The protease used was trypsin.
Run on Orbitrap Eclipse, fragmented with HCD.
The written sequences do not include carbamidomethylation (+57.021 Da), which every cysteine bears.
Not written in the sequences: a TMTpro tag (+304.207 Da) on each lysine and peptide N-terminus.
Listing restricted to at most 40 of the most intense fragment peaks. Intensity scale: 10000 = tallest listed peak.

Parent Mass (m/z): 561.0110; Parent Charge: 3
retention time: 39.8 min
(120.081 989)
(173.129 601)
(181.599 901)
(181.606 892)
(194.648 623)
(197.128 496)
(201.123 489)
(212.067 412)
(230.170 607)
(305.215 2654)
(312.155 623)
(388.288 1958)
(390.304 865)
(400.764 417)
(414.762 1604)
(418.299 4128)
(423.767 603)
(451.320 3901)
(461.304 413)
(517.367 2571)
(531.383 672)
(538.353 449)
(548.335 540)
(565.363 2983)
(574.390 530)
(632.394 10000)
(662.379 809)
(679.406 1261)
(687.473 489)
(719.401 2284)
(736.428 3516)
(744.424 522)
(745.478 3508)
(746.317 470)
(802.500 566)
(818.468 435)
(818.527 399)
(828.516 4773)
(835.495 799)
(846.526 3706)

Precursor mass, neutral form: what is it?
Using (m/z − 1.00728) × 3, the mass is 1680.011 Da.

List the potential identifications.
1) IVDLTVGNNK: 0.99

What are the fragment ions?
451.320 = y1; 565.363 = y2; 679.406 = y3; 736.428 = y4; 835.495 = y5; 418.299 = b1; 517.367 = b2; 632.394 = b3; 745.478 = b4; 846.526 = b5; 548.335 = y2-NH3; 662.379 = y3-NH3; 719.401 = y4-NH3; 818.468 = y5-NH3; 828.516 = b5-H2O; 390.304 = a1; 818.527 = a5; 173.129 = TV-CO internal; 201.123 = TV internal; 305.215 = intact tag

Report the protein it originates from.
Keratin, type I cytoskeletal 9 (KRT9, P35527, Homo sapiens), residues 215 to 224.